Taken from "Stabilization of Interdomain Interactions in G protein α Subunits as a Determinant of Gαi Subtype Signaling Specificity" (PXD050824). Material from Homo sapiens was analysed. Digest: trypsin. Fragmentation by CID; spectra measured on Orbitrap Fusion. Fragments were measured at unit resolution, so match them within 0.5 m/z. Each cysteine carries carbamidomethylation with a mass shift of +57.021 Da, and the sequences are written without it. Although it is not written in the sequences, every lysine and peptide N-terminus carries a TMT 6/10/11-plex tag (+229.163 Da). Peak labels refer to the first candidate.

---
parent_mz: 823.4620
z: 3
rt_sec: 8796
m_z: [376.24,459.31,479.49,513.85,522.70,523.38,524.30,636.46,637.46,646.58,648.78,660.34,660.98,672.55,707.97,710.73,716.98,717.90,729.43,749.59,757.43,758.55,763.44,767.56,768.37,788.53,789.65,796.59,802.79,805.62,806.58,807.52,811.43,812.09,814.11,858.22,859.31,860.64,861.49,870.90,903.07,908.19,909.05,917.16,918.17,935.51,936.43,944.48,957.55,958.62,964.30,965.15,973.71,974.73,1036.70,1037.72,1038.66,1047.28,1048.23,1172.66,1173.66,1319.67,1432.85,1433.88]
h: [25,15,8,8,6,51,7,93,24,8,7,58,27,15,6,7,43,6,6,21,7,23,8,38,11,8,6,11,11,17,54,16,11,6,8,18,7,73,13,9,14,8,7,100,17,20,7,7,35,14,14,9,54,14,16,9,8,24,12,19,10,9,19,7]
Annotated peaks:
mz,ion
376.24,y1 +K
523.38,y2 +M[Oxidation]
636.46,y3 +I
749.59,y4 +I
806.58,y5 +G
935.51,y6 +E
1036.70,y7 +T
648.78,y9^2 +FL
870.90,y13^2
672.55,b4
729.43,b5 +G
957.55,b7 +EV
1172.66,b9 +SQ
1319.67,b10 +F
660.34,b10^2
1432.85,b11 +L
716.98,b11^2
767.56,b12^2 +T
860.64,b14^2 +EG
917.16,b15^2 +I
973.71,b16^2 +I
1047.28,b17^2 +M[Oxidation]
788.53,y5-H2O
707.97,b11-H2O^2
758.55,b12-H2O^2
908.19,b15-H2O^2
524.30,y2+i
637.46,y3+i
807.52,y5+i
936.43,y6+i
958.62,b7+i
1037.72,y7+i
1173.66,b9+i
1433.88,b11+i
Top candidate: ITDIGEVSQFLTEGIIM[Oxidation]K
P(correct): 99%
Modifications: oxidation on M17
Molecular formula: C105[13C]8H188N22[15N]2O34S
Error: -0.3 ppm
Share of listed intensity explained: 74%
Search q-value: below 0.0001
Protein match: Hepatocyte growth factor receptor (MET, P08581)
Location: 1115-1132
Species: Homo sapiens
Residues whose order the peaks leave open: I1-I4, E6-V7, S8-Q9